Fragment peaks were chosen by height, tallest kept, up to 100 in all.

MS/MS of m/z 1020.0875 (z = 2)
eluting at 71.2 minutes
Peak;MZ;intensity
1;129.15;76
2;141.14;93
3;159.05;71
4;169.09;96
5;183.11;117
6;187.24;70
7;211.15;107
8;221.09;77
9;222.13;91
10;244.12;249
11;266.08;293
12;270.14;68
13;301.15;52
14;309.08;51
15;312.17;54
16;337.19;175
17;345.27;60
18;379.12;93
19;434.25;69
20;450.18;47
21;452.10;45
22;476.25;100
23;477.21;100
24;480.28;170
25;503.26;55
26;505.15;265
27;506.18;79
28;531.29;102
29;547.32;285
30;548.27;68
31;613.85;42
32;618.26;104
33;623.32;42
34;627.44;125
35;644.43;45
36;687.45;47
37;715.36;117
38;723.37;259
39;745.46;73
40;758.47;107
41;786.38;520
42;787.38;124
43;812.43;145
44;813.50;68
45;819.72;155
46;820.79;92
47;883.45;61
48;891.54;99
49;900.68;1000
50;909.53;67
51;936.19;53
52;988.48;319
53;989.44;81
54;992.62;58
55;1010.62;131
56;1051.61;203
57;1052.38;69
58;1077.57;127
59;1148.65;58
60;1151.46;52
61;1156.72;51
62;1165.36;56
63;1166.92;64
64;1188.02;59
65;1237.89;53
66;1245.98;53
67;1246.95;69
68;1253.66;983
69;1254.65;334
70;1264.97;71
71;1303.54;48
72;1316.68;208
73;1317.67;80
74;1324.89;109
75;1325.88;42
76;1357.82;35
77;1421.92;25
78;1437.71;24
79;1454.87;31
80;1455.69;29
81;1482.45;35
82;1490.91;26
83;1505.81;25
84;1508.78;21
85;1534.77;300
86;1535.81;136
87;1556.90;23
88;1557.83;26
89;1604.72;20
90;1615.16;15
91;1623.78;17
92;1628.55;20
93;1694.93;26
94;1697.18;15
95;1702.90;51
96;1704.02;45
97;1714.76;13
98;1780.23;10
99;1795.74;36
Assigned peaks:
141.14: a2+
169.09: b2+
222.13: b3-H2O+
244.12: y2+
309.08: a4+
337.19: b4+
345.27: y3+
434.25: b5+
477.21: a6+
505.15: b6+
506.18: b6+ iso1
618.26: y13-H2O++
627.44: y13++
687.45: a8+
715.36: b8+
723.37: y7+
758.47: a9+
786.38: b9+
787.38: b9+ iso1
883.45: b10+
891.54: y9+
900.68: y19++
936.19: y20++
988.48: y10+
989.44: y10+ iso1
1051.61: b12+
1148.65: b13+
1156.72: y12+
1253.66: y13+
1254.65: y13+ iso1
1316.68: b15+
1317.67: b15+ iso1
1324.89: y14+
1325.88: y14+ iso1
1437.71: y15+
1534.77: y16+
1535.81: y16+ iso1
1694.93: b19+
1702.90: y18+
1704.02: y18+ iso1
Candidate sequences:
1. APAPPAPLAPPAPPAPPALTPK - secure
Explained intensity: 64%
Bonds covered: 14 of 21
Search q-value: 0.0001
Source protein: EH domain-binding protein 1 (Ehbp1, Q69ZW3)
Protein positions: 399-420

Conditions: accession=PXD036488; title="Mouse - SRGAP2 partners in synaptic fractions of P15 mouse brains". Species of origin: Mus musculus. The sample: strain: Swiss; material: brain synaptic membrane fraction; time: postnatal day 15; extract: co-immunoprecipitation, on-bead tryptic digest. Cleaved with trypsin. The instrument was Orbitrap Fusion, and the fragmentation method was HCD. Fragment tolerance: 0.5 m/z.